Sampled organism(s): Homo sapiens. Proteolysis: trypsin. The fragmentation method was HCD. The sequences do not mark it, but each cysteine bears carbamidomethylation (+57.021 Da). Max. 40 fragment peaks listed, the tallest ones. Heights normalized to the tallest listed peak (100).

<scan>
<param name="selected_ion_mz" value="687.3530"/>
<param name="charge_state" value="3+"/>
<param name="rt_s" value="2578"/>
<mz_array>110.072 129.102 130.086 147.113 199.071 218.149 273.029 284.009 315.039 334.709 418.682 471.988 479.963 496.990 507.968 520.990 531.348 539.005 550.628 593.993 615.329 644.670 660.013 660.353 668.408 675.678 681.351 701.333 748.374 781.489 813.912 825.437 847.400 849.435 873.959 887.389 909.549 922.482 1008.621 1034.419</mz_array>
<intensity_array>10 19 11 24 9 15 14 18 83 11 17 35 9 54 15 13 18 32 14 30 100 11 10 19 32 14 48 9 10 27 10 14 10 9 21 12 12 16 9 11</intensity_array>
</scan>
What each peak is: 110.072 H immonium | 129.102 y1-H2O | 130.086 y1-NH3 | 147.113 y1 | 199.071 b2-H2O | 218.149 y2 | 334.709 y6++ | 531.348 y5 | 615.329 y16+++ | 668.408 y6 | 681.351 precursor-H2O+++ | 781.489 y7 | 825.437 y14++ | 873.959 y15++ | 887.389 b8-H2O | 909.549 y8 | 922.482 y16++ | 1008.621 y9 | 1034.419 b9-H2O
Sequences that fit:
1. ESPPHEDLM(+15.99)VQIHSILAK - 0.99
Modified residues: oxidation on M9; Theoretical neutral mass: 2059.0408 Da; Explained intensity: 49%; Backbone bonds with an ion: 10 of 17; Protein match: Cytosolic carboxypeptidase 1 (AGTPBP1, Q9UPW5); Precursor neutral mass: 2059.037 Da